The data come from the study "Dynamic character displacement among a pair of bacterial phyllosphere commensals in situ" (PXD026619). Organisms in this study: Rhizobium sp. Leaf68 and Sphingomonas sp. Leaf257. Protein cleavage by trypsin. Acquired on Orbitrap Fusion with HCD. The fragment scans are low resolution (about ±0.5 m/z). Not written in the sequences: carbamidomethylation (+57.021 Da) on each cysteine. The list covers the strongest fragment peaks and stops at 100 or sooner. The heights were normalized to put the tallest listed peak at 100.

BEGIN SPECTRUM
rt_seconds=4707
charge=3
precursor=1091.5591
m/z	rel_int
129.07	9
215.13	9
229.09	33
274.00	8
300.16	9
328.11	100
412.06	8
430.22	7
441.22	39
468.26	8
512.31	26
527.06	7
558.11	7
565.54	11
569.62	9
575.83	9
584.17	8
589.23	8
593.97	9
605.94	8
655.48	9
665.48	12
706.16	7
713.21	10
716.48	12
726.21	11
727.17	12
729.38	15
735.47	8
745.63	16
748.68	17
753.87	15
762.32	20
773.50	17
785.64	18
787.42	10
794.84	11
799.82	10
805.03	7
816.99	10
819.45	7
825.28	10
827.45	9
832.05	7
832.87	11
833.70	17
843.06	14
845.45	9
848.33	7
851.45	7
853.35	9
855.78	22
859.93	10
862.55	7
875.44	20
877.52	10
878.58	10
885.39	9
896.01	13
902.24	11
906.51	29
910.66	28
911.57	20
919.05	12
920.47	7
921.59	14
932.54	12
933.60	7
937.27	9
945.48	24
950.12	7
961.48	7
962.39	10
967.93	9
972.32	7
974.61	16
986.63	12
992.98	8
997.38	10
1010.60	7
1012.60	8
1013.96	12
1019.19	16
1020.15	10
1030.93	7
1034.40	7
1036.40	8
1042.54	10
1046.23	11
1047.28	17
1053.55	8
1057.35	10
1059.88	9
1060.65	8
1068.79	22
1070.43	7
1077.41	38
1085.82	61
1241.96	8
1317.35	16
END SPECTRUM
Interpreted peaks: y2-NH3 = 215.13, b2 = 229.09, a3 = 300.16, b3 = 328.11, b4 = 441.22, b5 = 512.31, b13++ = 665.48, y7 = 762.32, b15++ = 773.50, y8 = 875.44, y17++ = 972.32, y9 = 974.61, b19++ = 1019.19, b20++ = 1068.79, p-H2O+++ = 1085.82, y24++ = 1317.35
First choice: [Carbamyl]-GQVLAKPGSITPHTDFQSEVYVLSKEEGGR
Chance of being right: 0.90
Modified residues: carbamylation on the N-terminus | Molecular formula: C143H226N40O48 | Intensity explained: 32% | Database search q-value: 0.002 | From protein: Elongation factor Tu (tuf, A0A147J9N6) | Residues: 293-322 | Stretches of unproven order: G1-Q2, P7-H13, T14-D15, F16-E19, S24-R30